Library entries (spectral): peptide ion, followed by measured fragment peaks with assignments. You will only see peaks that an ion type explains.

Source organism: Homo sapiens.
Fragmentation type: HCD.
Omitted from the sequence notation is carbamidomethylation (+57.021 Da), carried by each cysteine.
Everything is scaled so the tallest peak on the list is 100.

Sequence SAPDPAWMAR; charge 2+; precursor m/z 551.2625
131.082 15 a2
141.103 6 internal AP-CO
159.077 6 b2
159.092 2 imm W
169.098 5 internal AP
175.119 7 y1
185.093 23 internal PD-CO
213.087 45 internal PD
246.157 2 y2
284.125 2 internal APD
355.176 2 internal PAW
366.187 48 y6++
377.196 6 y3
381.180 1 internal APDP
423.704 4 y7++
472.227 17 y8++
563.277 19 y4
634.313 13 y5
714.346 2 y6-NH3
731.367 100 y6
846.394 14 y7
943.446 13 y8
P(correct): 99%

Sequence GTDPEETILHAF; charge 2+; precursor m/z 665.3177
110.071 85 imm H
120.081 23 imm F
131.081 18 a2
141.065 100 b2-H2O
166.086 15 y1
185.092 19 internal DP-CO
199.107 60 internal PE-CO
209.103 50 internal HA
213.087 16 internal DP
227.101 87 internal PE
237.122 21 y2
251.149 63 internal LH
256.092 63 b3-H2O
342.128 16 internal DPE
356.142 24 internal PEE
374.180 69 y3
457.193 16 internal PEET
487.265 43 y4
528.773 84 y9++
600.348 16 y5
683.356 14 internal PEETIL
701.396 48 y6
830.442 47 y7
959.475 25 y8
1056.541 46 y9
P(correct): 99%

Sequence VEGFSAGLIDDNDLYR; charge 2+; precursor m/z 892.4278
120.081 16 imm F
175.119 11 y1
187.072 5 internal EG
201.124 17 a2
216.098 8 internal SAG
229.118 29 b2
274.119 6 internal GFS-H2O
286.140 35 b3
292.128 6 internal GFS
306.145 4 internal FSA
329.182 4 internal SAGL
334.139 4 internal EGF
338.182 13 y2
405.213 26 a4
433.207 6 b4
451.267 20 y3
502.229 4 b5-H2O
563.280 6 a6
566.296 6 y4
573.270 8 b6-H2O
591.277 8 b6
630.289 4 b7-H2O
648.297 4 b7
680.337 24 y5
733.391 6 a8
743.373 12 b8-H2O
761.383 13 b8
795.364 32 y6
856.452 6 b9-H2O
874.467 7 b9
883.423 4 precursor-H2O++
910.391 94 y7
1023.475 100 y8
1136.558 22 y9
1193.581 85 y10
1264.619 32 y11
1351.652 38 y12
1555.734 6 y14
P(correct): 99%

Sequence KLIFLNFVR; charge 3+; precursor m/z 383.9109
112.088 2 imm R-NH3
120.081 95 imm F
158.093 11 y1-NH3
175.120 76 y1
199.181 5 internal LI-CO
211.132 2 y3++
214.192 6 a2
219.150 12 internal FV-CO
224.177 8 b2-H2O
225.160 7 b2-NH3
227.176 6 internal LI
228.136 2 internal LN
233.166 17 internal IF-CO
234.125 11 internal NF-CO
242.187 10 b2
247.145 6 internal FV
257.161 11 y2-NH3
261.161 12 internal IF
262.120 5 internal NF
274.188 52 y2
327.277 8 a3
337.261 38 b3-H2O
338.245 6 b3-NH3
355.271 35 b3
361.188 5 internal NFV
374.245 7 internal LIF
375.203 2 internal FLN
404.231 5 y3-NH3
421.257 73 y3
474.345 13 a4
484.329 27 b4-H2O
502.341 100 b4
518.274 99 y4-NH3
535.301 88 y4
615.422 12 b5
631.358 27 y5-NH3
648.386 5 y5
712.441 2 b6-NH3
P(correct): 99%